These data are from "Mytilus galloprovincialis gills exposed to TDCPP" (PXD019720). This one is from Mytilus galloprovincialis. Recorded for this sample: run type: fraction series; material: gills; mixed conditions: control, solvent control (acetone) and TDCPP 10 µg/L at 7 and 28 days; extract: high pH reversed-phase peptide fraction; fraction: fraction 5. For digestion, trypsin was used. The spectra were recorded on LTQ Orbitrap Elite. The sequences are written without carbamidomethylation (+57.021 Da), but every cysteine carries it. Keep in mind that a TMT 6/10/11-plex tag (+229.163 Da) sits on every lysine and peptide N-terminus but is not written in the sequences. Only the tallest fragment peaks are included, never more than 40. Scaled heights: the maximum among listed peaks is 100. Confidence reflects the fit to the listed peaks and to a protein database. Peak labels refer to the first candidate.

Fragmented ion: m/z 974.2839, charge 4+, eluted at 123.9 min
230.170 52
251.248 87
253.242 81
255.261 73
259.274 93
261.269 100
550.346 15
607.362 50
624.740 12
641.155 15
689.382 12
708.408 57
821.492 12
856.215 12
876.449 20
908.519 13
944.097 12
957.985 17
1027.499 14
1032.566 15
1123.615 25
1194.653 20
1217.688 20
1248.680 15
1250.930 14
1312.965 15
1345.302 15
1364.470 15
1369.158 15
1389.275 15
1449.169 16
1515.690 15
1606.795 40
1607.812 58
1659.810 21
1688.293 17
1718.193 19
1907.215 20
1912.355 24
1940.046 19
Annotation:
550.346 → y3 +SSK
607.362 → y4 +G
708.408 → y5 +T
821.492 → y6 +L
908.519 → y7 +S
1123.615 → y9 +TN
1194.653 → y10 +A
1606.795 → y14
856.215 → y26 4+
1032.566 → b5
230.170 → cleaved tag
1607.812 → y14 13C
Sequence: QDSKDLEIITTNNKPGEEATNSLTGSSK
Confidence: fairly confident, 90%
Bonds covered: 10 of 27
Residues the ladder does not order: Q1-D2, S3-D5, L6-K14, P15-E18, T20-N21, S26-K28